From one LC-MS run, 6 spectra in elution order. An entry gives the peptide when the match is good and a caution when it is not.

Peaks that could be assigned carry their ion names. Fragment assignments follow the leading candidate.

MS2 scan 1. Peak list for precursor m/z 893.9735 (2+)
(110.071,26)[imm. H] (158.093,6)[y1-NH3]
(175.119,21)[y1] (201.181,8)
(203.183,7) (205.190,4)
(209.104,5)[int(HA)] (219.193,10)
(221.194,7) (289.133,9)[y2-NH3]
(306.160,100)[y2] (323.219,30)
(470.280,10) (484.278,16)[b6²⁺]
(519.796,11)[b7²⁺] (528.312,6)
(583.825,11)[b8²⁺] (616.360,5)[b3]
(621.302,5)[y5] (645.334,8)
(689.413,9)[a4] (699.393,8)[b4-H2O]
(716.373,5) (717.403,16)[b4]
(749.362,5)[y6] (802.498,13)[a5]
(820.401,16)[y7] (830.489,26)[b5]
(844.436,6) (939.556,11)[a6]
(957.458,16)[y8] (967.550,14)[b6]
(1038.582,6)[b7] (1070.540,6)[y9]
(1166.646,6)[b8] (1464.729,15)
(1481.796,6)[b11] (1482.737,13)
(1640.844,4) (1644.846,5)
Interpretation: [iTRAQ8plex]-Q[Ammonia-loss]ISTLHAQVTDMR
ID confidence: 0.70
Also possible: none close

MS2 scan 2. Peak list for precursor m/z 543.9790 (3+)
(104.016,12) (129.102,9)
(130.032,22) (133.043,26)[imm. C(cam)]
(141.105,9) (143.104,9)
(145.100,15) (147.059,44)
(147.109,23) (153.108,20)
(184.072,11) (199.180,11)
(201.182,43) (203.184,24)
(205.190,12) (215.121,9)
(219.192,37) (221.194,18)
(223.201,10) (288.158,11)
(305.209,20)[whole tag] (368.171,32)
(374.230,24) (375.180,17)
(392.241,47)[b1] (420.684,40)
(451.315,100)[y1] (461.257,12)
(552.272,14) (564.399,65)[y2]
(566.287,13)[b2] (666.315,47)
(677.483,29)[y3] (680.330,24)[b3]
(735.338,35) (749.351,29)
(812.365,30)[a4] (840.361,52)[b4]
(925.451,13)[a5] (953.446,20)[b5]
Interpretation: [iTRAQ8plex]-SC[Propionamide]NC[Carbamidomethyl]LLLK[iTRAQ8plex]
ID confidence: 0.90
Also possible: none close
Elemental formula: C56[13C]14H124N18[15N]2O19S2 | Mass error: -3.2 ppm | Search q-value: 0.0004

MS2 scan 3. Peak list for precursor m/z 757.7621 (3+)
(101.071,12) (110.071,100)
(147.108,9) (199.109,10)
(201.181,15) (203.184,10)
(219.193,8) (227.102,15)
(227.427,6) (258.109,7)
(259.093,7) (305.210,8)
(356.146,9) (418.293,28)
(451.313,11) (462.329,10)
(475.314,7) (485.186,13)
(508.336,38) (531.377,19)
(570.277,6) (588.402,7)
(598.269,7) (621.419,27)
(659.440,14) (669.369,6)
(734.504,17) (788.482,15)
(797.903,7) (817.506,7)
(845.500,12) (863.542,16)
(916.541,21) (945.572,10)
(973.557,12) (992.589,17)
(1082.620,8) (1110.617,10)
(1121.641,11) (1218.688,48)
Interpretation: not identified

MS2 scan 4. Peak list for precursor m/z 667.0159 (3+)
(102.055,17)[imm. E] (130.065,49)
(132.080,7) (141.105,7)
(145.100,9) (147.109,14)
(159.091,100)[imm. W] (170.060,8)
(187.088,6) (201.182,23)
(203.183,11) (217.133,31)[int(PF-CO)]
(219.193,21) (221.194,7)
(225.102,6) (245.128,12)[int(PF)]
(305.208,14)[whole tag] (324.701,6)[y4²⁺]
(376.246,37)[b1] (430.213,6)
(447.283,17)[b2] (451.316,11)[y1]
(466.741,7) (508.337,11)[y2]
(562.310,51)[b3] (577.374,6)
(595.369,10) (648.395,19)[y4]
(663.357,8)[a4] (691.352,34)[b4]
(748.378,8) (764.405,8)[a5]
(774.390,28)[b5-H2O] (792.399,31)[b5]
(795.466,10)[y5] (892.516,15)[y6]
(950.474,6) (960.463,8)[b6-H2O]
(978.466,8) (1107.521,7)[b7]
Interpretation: [iTRAQ8plex]-AADETWEPFAS[Dehydrated]GK[iTRAQ8plex]
ID confidence: 0.50
Also possible: none close

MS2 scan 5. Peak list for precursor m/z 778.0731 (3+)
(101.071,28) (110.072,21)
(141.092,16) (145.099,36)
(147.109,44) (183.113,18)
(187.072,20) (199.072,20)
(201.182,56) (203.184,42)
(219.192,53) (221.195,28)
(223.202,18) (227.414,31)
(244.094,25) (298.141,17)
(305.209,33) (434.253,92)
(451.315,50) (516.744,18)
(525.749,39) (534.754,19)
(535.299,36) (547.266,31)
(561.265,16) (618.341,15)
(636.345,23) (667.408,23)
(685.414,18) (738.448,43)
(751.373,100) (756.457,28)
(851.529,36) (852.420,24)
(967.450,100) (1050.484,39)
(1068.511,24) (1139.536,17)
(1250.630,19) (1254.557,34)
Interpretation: no confident match

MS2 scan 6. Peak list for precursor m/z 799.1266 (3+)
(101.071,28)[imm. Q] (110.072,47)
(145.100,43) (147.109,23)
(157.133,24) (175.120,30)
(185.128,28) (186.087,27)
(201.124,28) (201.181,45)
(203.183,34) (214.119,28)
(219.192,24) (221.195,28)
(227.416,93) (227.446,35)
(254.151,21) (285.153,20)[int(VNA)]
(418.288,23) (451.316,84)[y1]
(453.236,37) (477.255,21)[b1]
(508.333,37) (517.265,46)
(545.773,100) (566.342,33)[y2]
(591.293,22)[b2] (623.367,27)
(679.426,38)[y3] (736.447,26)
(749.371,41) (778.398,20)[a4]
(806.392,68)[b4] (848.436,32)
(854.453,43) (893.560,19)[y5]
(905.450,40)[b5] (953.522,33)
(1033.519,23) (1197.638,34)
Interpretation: [iTRAQ8plex]-D[Carbamidomethyl]NSQVNAVTVLTLLDK[iTRAQ8plex]
ID confidence: 0.90
Also possible: none close
Elemental formula: C90[13C]14H179N27[15N]2O34 | Mass error: +0.0 ppm | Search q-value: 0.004 | Species: Capra hircus

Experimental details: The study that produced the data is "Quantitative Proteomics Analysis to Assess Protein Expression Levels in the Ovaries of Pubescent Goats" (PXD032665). Sample origin: Capra hircus. Experimental condition: strain: Anhui white goat; material: ovary; itraq mix: prepubertal and pubertal ovaries. Peptides were generated by digestion with trypsin. The instrument was Q Exactive HF.